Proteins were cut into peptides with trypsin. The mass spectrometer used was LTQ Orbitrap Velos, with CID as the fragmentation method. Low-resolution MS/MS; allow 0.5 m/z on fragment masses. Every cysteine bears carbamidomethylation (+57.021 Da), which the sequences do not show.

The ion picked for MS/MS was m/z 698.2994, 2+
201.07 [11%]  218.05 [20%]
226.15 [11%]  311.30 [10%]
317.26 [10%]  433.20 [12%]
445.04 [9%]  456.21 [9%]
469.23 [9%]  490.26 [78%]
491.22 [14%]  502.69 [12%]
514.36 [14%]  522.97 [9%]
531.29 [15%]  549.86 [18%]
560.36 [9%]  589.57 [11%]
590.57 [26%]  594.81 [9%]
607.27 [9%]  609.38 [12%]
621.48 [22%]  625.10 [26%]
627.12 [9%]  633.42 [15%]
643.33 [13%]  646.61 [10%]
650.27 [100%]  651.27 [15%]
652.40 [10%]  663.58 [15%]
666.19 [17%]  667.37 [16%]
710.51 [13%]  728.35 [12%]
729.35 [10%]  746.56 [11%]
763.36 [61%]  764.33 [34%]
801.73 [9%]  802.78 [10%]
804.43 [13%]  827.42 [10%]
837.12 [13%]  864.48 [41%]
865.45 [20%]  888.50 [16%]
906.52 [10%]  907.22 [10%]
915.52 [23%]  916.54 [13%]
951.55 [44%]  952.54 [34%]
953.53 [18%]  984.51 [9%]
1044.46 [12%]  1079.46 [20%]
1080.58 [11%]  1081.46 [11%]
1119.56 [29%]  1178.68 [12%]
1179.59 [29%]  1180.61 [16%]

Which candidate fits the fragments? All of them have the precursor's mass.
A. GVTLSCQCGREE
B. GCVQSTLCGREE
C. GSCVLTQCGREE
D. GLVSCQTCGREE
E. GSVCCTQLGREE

Candidate B: GCVQSTLCGREE.

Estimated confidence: fairly high, 90%
Fragment ions: 218.05 [b2] | 317.26 [b3] | 433.20 [y3] | 490.26 [y4] | 491.22 [y4 iso1] | 650.27 [y5] | 651.27 [y5 iso1] | 728.35 [b7-H2O] | 763.36 [y6] | 764.33 [y6 iso1] | 864.48 [y7] | 865.45 [y7 iso1] | 906.52 [b8] | 951.55 [y8] | 952.54 [y8 iso1] | 1079.46 [y9] | 1080.58 [y9 iso1] | 1119.56 [b10] | 1178.68 [y10]